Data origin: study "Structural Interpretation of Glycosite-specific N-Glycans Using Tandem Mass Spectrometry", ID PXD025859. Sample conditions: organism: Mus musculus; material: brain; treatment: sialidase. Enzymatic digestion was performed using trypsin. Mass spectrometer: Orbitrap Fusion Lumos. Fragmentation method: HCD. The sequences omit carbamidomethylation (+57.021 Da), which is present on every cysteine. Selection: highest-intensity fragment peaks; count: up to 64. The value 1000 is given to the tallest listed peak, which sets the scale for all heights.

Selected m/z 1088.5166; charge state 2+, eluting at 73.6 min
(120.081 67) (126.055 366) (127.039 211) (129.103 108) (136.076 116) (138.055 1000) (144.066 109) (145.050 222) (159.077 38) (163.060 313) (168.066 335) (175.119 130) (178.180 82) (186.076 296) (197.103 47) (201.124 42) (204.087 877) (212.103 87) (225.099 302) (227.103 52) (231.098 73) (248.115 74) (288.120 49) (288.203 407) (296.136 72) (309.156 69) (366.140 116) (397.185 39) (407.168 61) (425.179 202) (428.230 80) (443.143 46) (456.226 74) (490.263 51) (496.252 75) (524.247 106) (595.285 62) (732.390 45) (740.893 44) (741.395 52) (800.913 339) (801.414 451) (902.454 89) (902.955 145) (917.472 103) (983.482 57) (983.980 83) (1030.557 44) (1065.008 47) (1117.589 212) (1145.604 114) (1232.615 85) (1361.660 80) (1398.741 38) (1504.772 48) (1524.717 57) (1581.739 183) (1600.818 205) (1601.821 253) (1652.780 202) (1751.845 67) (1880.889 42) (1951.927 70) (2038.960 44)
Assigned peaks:
- y1 +R, 175.12
- y2 +L, 288.20
- y4 +SD, 490.26
- y6 +LE, 732.39
- y8 +GQ, 917.47
- y9 +I, 1030.56
- y10 +S, 1117.59
- y11 +D, 1232.62
- y12 +Q[+0.9840], 1361.66
- y13 +Y, 1524.72
- y14 +G, 1581.74
- y15 +A, 1652.78
- y16 +V, 1751.85
- y17 +E, 1880.89
- y18 +A, 1951.93
- y19 +S, 2038.96
- b2 +HS, 225.10
- b3 +A, 296.14
- b4 +E, 425.18
- b5 +V, 524.25
- b6 +A, 595.29
- b4-H2O, 407.17
- a2, 197.10
- a4, 397.19
- a5, 496.25
- int SAE, 288.12
- Imm-Y, 136.08
Candidate peptides:
  HSAEVAGYQ[+0.9840]DSIGQLESDLR - very high, 99%
Matched intensity: 31%
From protein: Alpha-internexin (Ina, P46660)
Species: Mus musculus
Order not shown by the fragments: G13-Q14, L15-E16, S17-D18